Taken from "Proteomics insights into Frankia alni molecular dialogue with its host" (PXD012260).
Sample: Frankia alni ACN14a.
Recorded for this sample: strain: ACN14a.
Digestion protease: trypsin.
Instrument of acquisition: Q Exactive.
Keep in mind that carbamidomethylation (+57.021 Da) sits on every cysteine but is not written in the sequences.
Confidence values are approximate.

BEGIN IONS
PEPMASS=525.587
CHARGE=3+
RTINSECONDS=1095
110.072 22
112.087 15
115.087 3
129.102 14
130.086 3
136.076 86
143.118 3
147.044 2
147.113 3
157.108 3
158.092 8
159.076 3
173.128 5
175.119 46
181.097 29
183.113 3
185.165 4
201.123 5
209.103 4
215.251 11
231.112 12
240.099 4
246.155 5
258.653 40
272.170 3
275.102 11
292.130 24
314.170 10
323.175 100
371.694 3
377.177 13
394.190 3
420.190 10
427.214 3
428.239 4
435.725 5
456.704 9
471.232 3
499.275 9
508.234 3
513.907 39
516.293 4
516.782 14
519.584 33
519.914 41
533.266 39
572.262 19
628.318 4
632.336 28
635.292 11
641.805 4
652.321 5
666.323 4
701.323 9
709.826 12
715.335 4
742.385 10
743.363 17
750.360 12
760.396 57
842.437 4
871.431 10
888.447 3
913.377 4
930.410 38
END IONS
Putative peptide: QFRGYYDEANRR
Reliability: probable, 90%
Other possibilities: n/a
Matched intensity: 51%
Backbone bonds with an ion: 5 of 11
From protein: Small ribosomal subunit protein uS4 (rpsD, Q0RRP4)
Precursor neutral mass: 1573.739 Da
Residues whose order the peaks leave open: Q1-R3, G4-Y5, Y6-D7, A9-R11
Interpreted peaks: 175.119 [y1], 258.653 [y4(2+)], 323.175 [y5(2+)], 572.262 [y9(2+)], 652.321 [b5], 930.410 [b7], 157.108 [y1-H2O], 158.092 [y1-NH3], 428.239 [y3-NH3], 499.275 [y4-NH3], 628.318 [y5-NH3], 314.170 [y5-H2O(2+)], 641.805 [y10-NH3(2+)], 715.335 [y11-NH3(2+)], 635.292 [b5-NH3], 913.377 [b7-NH3], 456.704 [b7-H2O(2+)], 519.584 [prec-H2O(3+)], 519.914 [prec-NH3(3+)], 471.232 [internal EANR], 112.087 [imm(R-NH3)], 136.076 [imm(Y)]